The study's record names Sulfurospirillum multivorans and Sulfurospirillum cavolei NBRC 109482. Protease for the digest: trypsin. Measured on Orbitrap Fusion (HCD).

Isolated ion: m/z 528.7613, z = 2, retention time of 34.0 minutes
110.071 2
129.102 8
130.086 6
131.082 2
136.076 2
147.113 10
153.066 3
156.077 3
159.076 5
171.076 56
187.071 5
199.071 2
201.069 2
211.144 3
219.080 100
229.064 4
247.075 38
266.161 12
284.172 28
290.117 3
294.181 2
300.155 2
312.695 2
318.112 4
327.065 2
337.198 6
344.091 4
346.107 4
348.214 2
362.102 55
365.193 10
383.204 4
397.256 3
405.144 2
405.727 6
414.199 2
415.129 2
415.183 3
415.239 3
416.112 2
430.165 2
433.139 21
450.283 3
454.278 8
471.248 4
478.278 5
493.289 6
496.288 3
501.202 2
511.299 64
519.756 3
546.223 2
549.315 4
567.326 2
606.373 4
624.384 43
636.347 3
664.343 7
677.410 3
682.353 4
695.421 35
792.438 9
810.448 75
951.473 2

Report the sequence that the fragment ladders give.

The precursor, m/z 528.7613 with charge state 2+, has neutral mass 1055.508 Da.

Series: y; read from: C-terminus; start: water plus a proton (19.018):
y1 147.113: +128.095 = K
y2 284.172: +137.059 = H
y3 397.256: +113.084 = L/I
y4 454.278: +57.022 = G
y5 511.299: +57.021 = G
y6 624.384: +113.085 = L/I
y7 695.421: +71.037 = A
y8 810.448: +115.027 = D
Delta (MH+ - last y): 246.07 = tentatively D + M, order unknown

Beginning at a proton (1.007), read the b ions from the N-terminus:
b2 247.075: +246.068 = tentatively D + M, order unknown
b3 362.102: +115.027 = D
b4 433.139: +71.037 = A
b5 546.223: +113.084 = L/I

Partial sequence: [gap 246.068]DALGGLHK. L stands for leucine or isoleucine, which have the same mass.

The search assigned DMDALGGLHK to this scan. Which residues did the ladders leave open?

DM accounts for the 246.068 gap (calc. 246.067).
Calculated mass 1055.507 Da; observed 1055.508 Da.

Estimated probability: 99%
Peaks accounted for: [(110.07, "H immonium"), (129.10, "y_1-H2O"), (130.09, "y_1-NH3"), (147.11, "y_1"), (159.08, "int DA-CO"), (187.07, "int DA"), (219.08, "a_2"), (229.06, "b_2-H2O"), (247.08, "b_2"), (266.16, "y_2-H2O"), (284.17, "y_2"), (300.16, "int DAL"), (312.70, "y_6²⁺"), (318.11, "int MDA"), (344.09, "b_3-H2O"), (348.21, "y_7²⁺"), (362.10, "b_3"), (365.19, "int GGLH"), (397.26, "y_3"), (405.14, "a_4"), (405.73, "y_8²⁺"), (415.13, "b_4-H2O"), (433.14, "b_4"), (454.28, "y_4"), (471.25, "y_9²⁺"), (511.30, "y_5"), (519.76, "precursor-H2O²⁺"), (546.22, "b_5"), (624.38, "y_6"), (695.42, "y_7"), (792.44, "y_8-H2O"), (810.45, "y_8")]